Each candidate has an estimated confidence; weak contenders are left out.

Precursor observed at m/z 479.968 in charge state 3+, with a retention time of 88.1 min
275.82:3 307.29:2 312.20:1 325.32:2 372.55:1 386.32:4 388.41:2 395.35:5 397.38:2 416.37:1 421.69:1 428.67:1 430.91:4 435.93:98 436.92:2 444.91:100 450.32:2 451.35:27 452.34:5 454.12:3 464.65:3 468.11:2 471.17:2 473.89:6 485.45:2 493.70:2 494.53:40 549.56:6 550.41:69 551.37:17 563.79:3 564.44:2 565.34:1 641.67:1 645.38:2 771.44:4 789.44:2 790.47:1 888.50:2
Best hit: [TMTpro]-SGPVGSVVK[TMTpro] [firm]
Modified residues: a TMTpro tag on the N-terminus and a TMTpro tag on K9 | Elemental formula: C52[13C]14H114N12[15N]4O18 | Intensity explained: 87% | Protein match: Erbin (ERBIN, Q96RT1) | Protein positions: 861-869 | Species: Homo sapiens | Observed mass: 1436.882 Da
Explained peaks: [(451.35, "y1"), (550.41, "y2"), (275.82, "y2++"), (395.35, "b6++"), (444.91, "b7++"), (494.53, "b8++"), (388.41, "y5-H2O++"), (771.44, "b6-H2O"), (386.32, "b6-H2O++"), (435.93, "b7-H2O++"), (485.45, "b8-H2O++"), (452.34, "y1 isotope"), (551.37, "y2 isotope")]

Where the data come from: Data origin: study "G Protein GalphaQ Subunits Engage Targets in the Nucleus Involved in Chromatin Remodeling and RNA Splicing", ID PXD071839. The biological material was derived from Homo sapiens. Experimental condition: strain: HEK293A; material: cells; extract: streptavidin pulldown of biotinylated proteins; multiplexed conditions: Galphaq(Q209L)-TurboID, Galphaq(wild type)-TurboID, TurboID-CaaX control. The enzyme used for digestion was trypsin. These are CID spectra acquired on Orbitrap Fusion. Fragment m/z values are accurate only to about 0.5.